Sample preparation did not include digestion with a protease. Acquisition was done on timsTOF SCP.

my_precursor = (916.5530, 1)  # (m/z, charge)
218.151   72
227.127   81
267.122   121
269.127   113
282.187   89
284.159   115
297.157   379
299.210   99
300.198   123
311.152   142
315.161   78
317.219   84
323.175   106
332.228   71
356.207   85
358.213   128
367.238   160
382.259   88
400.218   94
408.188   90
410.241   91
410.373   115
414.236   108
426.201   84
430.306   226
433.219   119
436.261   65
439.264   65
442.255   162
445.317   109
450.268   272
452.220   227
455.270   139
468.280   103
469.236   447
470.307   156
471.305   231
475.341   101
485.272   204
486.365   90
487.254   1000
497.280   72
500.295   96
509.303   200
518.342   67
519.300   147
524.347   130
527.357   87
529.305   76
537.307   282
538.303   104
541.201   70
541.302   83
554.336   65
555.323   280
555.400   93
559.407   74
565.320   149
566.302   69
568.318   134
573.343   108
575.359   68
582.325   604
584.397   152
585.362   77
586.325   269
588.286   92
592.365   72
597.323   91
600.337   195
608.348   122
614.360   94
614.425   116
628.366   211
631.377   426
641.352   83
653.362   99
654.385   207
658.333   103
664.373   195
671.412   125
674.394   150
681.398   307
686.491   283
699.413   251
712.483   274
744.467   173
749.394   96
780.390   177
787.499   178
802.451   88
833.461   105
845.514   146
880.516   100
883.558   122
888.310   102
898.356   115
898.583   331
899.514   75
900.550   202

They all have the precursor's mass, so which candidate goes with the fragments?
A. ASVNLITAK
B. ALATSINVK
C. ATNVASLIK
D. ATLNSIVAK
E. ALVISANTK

D fits best.

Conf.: 0.99
Assigned peaks: 487.254 b5+, 582.325 b6-H2O+, 469.236 b5-H2O+, 631.377 y6+, 681.398 b7-H2O+, 699.413 b7+, 430.306 y4+, 600.337 b6+, 744.467 y7+, 845.514 y8+, 671.412 a7+, 300.198 int SIV, 414.236 int NSIV, 299.210 y3-H2O+, 400.218 b4+, 614.360 y6-NH3+, 282.187 int SIV-H2O, 317.219 y3+, 899.514 parent-NH3+, 218.151 y2+